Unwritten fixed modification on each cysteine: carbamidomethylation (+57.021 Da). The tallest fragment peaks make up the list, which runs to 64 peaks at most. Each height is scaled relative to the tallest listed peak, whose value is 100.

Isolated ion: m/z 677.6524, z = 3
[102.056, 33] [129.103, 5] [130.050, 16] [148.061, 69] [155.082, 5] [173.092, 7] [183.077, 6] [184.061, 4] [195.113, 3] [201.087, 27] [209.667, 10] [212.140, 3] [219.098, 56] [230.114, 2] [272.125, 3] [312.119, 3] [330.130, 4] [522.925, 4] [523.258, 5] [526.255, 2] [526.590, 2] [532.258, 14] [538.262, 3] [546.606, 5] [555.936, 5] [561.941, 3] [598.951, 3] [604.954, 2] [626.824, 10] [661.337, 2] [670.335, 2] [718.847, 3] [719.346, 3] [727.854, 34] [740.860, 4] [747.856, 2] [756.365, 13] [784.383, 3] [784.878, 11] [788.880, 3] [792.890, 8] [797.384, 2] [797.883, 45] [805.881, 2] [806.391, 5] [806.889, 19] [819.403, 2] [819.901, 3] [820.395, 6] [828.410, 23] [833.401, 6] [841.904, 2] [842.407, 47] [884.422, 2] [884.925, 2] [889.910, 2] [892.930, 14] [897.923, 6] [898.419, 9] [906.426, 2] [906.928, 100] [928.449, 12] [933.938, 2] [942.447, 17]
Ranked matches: {"KQRPREEQAESDGTAEAE": "90%"}
PTMs: none | Molecular formula: C80H131N27O35 | Theoretical neutral mass: 2029.9301 Da | Intensity explained: 74% | Bonds covered: 8 of 17 | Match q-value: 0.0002
Peak identities: 102.056 is imm E, 130.050 is y1-H2O, 148.061 is y1, 155.082 is int TA-H2O, 173.092 is int TA, 201.087 is y2-H2O, 219.098 is y2, 230.114 is int GTA, 272.125 is int AEA, 330.130 is y3-H2O, 626.824 is b10 2+, 661.337 is b11-H2O 2+, 670.335 is b11 2+, 718.847 is b12-H2O 2+, 719.346 is b12-NH3 2+, 727.854 is b12 2+, 747.856 is b13-NH3 2+, 756.365 is b13 2+, 797.883 is b14-H2O 2+, 806.889 is b14 2+, 833.401 is b15-H2O 2+, 842.407 is b15 2+, 897.923 is b16-H2O 2+, 898.419 is b16-NH3 2+, 906.928 is b16 2+, 933.938 is b17-NH3 2+, 942.447 is b17 2+

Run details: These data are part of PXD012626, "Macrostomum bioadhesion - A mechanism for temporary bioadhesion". The sample was sourced from Macrostomum lignano. Proteins were cut into peptides with Lys-N. Acquired on Q Exactive with HCD.